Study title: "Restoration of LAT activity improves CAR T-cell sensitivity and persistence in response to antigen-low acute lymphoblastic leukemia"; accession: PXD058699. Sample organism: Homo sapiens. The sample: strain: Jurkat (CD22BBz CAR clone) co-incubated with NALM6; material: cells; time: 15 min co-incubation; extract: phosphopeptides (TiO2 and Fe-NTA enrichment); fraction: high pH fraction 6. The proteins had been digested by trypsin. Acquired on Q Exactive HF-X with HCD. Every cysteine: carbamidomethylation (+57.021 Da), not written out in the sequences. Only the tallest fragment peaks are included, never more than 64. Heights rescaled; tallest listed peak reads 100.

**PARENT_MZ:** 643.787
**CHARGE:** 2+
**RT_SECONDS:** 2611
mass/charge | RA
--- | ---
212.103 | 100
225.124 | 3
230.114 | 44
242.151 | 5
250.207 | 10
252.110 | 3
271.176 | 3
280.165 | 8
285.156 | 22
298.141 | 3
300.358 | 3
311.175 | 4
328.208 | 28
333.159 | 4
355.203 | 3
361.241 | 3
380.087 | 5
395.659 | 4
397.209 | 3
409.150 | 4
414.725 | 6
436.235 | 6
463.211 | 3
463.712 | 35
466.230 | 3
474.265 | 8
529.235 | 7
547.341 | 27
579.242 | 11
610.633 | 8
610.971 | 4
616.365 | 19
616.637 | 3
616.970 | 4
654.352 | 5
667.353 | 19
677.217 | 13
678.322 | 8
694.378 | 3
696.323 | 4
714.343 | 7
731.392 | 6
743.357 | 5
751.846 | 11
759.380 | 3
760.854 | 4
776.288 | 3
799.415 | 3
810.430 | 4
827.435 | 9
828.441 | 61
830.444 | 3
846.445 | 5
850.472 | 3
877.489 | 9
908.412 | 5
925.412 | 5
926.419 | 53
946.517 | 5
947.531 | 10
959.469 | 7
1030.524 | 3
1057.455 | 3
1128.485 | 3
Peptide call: ASAMPDS[+79.9663]PAEVK[+4.0251]
Probability: 0.99
Other contenders: none in contention
Calculated monoisotopic mass: 1285.5563 Da
Explained intensity: 61%
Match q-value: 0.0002
Protein's organism: Homo sapiens
Explained peaks:
b(3)-H2O: 212.103
b(3): 230.114
y(2): 250.207
int. PAE: 298.141
y(3)-H2O: 361.241
int. PDS[+79.9663]: 380.087
int. PAEV: 397.209
y(8)-H3PO4^2+: 414.725
y(8)^2+: 463.712
y(9)^2+: 529.235
y(5): 547.341
y(6)-H3PO4: 616.365
int. PDS[+79.9663]PAE: 677.217
y(6)-H2O: 696.323
y(6): 714.343
y(7)-H3PO4: 731.392
y(8)-H3PO4: 828.441
y(8)-H2O: 908.412
y(8): 926.419
y(10)-H3PO4: 1030.524
y(9): 1057.455
y(10): 1128.485